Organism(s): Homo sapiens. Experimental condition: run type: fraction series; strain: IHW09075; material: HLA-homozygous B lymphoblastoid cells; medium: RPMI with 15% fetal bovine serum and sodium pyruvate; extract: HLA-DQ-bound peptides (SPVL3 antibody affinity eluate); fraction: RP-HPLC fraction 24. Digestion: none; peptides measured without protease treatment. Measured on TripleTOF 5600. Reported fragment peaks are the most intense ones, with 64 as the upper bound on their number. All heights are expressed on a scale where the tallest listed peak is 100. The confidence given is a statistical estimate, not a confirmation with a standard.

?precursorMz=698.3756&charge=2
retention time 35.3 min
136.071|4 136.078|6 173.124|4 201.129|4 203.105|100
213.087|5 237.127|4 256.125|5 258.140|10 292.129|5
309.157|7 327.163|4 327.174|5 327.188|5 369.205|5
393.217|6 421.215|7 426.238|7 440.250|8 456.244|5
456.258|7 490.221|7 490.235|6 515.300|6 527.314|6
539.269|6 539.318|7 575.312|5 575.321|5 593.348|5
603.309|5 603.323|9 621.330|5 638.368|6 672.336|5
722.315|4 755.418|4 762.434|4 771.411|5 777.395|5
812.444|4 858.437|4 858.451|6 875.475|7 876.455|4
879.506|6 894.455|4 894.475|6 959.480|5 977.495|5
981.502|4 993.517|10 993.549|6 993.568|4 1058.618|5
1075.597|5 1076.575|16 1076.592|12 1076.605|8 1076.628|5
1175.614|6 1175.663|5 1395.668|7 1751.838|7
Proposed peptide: SGLYSLSSVVTVPS
Certainty: 90%
Elemental formula: C62H102N14O22 | Monoisotopic mass: 1394.7293 Da | Matched intensity: 41% | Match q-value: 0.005
Labelled peaks:
203.105,y(2)
1076.575,b(11)-H2O
993.517,b(10)
258.140,b(3)
421.215,b(4)
393.217,a(4)
490.235,b(5)-H2O
1175.614,b(12)-H2O
136.078,Imm-Y
777.395,b(8)-H2O
621.330,b(6)
603.309,b(6)-H2O
894.455,b(9)
876.455,b(9)-H2O